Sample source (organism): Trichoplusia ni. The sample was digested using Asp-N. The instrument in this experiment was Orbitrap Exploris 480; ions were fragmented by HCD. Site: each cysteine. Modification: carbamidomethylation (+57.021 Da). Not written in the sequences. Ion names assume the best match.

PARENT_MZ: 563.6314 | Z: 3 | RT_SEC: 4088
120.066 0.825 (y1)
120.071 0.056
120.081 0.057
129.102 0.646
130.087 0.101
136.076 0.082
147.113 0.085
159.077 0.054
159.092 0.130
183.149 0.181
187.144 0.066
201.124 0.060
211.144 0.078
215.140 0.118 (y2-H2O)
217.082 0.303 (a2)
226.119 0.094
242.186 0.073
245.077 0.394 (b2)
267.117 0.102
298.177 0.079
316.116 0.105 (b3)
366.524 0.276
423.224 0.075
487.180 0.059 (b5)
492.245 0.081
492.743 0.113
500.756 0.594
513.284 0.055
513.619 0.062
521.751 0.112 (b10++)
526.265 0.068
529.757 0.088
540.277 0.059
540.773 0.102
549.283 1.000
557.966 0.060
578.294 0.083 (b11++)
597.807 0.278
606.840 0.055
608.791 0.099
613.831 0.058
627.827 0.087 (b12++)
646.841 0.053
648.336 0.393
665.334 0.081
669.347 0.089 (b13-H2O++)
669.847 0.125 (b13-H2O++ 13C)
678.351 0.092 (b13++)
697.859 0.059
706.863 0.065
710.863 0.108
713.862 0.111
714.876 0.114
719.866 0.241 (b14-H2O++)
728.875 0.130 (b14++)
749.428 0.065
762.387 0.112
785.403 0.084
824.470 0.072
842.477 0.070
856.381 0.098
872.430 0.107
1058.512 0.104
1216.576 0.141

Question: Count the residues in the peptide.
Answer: Residue count: 16.

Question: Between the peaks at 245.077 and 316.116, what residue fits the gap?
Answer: Gap 71.039: alanine (A), residue mass 71.037.

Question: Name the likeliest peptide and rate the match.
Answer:
* DEANGKAAERIVTTLT 0.99